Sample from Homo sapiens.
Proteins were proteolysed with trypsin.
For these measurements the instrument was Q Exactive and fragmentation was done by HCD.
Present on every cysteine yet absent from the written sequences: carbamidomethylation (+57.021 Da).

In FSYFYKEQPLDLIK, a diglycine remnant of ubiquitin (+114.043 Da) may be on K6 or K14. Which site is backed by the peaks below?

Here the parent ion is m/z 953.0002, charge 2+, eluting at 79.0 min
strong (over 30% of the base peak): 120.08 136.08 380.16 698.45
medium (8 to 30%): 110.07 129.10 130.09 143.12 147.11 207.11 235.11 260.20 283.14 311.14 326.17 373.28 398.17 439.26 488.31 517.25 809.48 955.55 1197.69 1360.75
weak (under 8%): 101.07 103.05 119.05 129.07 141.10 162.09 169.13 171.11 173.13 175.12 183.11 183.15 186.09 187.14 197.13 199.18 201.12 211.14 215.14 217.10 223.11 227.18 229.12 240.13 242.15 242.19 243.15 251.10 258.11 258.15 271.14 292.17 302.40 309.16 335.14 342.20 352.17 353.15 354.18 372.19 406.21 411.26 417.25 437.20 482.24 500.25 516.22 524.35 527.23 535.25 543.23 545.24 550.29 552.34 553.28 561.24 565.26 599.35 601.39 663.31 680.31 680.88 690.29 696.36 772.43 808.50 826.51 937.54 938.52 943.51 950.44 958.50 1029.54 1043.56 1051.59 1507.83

Answer: K6 (FSYFYK(+114.04)EQPLDLIK). A fit to y1 at 147.11, y6 at 698.45 and y8 at 955.55 is obtained with K6 and not with K14.

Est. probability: 0.90
Peaks accounted for: y1 +K = 147.11 | y2 +I = 260.20 | y3 +L = 373.28 | y4 +D = 488.31 | y5 +L = 601.39 | y6 +P = 698.45 | y7 +Q = 826.51 | y8 +E = 955.55 | y9 +K(+114.04) = 1197.69 | y9²⁺ = 599.35 | y10 +Y = 1360.75 | y10²⁺ = 680.88 | y11 +F = 1507.83 | b2 +FS = 235.11 | b3 +Y = 398.17 | b4 +F = 545.24 | b6 +YK(+114.04) = 950.44 | y1-H2O = 129.10 | y1-NH3 = 130.09 | y2-H2O = 242.19 | y7-H2O = 808.50 | y7-NH3 = 809.48 | y8-H2O = 937.54 | y8-NH3 = 938.52 | b2-H2O = 217.10 | b3-H2O = 380.16 | b4-H2O = 527.23 | b5-H2O = 690.29 | a2 = 207.11 | a4 = 517.25 | int. PL-CO = 183.15 | int. LI-CO = 199.18 | int. LD-CO = 201.12 | int. PL = 211.14 | int. SY-CO = 223.11 | int. LI = 227.18 | int. LD = 229.12 | int. SY = 251.10 | int. EQ = 258.11 | int. YF-CO = 283.14 | int. YF = 311.14 | int. PLD = 326.17 | int. LDL = 342.20 | int. K(+114.04)E-H2O = 354.18 | int. K(+114.04)E = 372.19 | int. YK(+114.04) = 406.21 | int. PLDL = 439.26 | int. K(+114.04)EQ-H2O = 482.24 | int. K(+114.04)EQ = 500.25 | int. YK(+114.04)E = 535.25 | int. PLDLI = 552.34 | int. FYK(+114.04) = 553.28 | int. SYFY = 561.24 | int. YK(+114.04)EQ = 663.31 | Q immonium = 101.07 | F immonium = 120.08 | Y immonium = 136.08